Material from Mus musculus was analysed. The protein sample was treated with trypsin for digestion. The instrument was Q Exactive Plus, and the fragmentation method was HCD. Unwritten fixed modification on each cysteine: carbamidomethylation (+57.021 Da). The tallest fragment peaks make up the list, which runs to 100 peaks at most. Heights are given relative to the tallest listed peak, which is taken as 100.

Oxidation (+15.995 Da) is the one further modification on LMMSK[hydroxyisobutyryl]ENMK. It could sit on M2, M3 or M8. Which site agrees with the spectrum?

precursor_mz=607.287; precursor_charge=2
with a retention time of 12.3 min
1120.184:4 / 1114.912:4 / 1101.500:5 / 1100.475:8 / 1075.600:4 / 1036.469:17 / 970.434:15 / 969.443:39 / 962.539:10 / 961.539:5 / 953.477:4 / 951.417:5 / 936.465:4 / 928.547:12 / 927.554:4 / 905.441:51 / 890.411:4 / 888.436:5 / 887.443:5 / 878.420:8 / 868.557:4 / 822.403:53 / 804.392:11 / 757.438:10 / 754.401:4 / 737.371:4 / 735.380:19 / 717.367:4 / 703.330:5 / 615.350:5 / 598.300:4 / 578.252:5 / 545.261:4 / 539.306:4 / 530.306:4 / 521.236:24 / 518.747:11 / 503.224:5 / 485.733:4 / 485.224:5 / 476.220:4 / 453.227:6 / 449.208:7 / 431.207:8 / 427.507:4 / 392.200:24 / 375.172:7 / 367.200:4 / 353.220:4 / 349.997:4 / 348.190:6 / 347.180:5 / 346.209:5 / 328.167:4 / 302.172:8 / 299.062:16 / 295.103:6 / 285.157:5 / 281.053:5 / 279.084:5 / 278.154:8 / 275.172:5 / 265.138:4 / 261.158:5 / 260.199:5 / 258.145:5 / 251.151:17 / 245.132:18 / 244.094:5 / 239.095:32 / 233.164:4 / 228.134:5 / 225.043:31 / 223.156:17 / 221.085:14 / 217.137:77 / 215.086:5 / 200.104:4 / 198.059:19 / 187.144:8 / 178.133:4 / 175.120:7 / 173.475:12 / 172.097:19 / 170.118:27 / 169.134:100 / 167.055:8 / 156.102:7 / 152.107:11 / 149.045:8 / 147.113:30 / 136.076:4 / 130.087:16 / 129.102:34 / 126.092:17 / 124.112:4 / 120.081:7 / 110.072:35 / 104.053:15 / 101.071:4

Site assignment: M3 (LMM[Oxidation]SK[hydroxyisobutyryl]ENMK). What is seen for b2 at 245.132, y7^2 at 485.224 and y7 at 969.443 fits M3 and does not fit M2. When tested against y3 at 392.200, y4 at 521.236 and y6 at 822.403, the placement at M3 holds and the placement at M8 does not.

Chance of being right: 90%
Fragment assignments: a2 at 217.14, y6 at 822.40, y7-CH4SO at 905.44, y7 at 969.44, y1-H2O at 129.10, y1 at 147.11, y3 at 392.20, y4 at 521.24, y5 at 735.38, b2 at 245.13, y1-NH3 at 130.09, imm(M) at 104.05, y6-H2O at 804.39, y2 at 278.15, y8 at 1100.48, int(M[Oxidation]SK[hydroxyisobutyryl]) at 449.21, y3-NH3 at 375.17, y7-CH4SO^2 at 453.23, y4-H2O at 503.22, y7^2 at 485.22, int(M[Oxidation]SK[hydroxyisobutyryl]E) at 578.25, y7-H2O at 951.42, b3-CH4SO at 328.17, int(SK[hydroxyisobutyryl]EN) at 545.26, y7-H2O^2 at 476.22, y5-H2O at 717.37